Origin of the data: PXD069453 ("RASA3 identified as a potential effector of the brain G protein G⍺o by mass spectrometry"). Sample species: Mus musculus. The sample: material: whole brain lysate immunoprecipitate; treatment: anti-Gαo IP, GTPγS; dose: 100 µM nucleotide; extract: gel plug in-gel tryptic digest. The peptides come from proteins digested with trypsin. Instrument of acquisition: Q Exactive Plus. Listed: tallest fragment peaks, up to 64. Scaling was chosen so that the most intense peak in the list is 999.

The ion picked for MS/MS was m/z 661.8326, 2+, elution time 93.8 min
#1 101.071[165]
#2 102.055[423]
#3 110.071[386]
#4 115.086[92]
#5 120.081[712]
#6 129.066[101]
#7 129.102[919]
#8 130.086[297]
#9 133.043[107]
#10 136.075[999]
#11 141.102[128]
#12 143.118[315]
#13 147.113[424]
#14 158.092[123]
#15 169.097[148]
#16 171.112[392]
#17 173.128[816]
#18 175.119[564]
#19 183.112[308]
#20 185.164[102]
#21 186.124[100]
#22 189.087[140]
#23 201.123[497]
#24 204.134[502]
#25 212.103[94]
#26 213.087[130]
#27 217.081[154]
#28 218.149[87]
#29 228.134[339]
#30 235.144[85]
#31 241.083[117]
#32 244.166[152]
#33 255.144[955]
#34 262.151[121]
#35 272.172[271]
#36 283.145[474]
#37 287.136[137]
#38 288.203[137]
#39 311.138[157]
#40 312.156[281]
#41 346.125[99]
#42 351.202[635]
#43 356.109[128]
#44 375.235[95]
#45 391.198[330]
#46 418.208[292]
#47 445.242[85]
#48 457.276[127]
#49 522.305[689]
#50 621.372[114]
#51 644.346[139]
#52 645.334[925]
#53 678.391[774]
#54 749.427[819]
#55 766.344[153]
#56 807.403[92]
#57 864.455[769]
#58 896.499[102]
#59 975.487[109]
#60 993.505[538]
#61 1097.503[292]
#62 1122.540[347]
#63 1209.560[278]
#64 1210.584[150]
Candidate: LSEEDAGVFISR (prob. 99%)
Monoisotopic mass: 1321.6514 Da | Error: -0.6 ppm | Backbone bonds with an ion: 10 of 11 | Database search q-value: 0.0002 | Protein's organism: Mus musculus | Neutral mass: 1321.651 Da | Order not shown by the fragments: L1-S2
Labelled peaks:
mz,ion
102.055,imm(E)
120.081,imm(F)
158.092,y1-17
173.128,a2
175.119,y1
183.112,b2-18
201.123,b2
228.134,int. AGV
262.151,y2
312.156,b3-18
346.125,int. SEE
375.235,y3
522.305,y4
621.372,y5
678.391,y6
749.427,y7
864.455,y8
975.487,y9-18
993.505,y9
1122.540,y10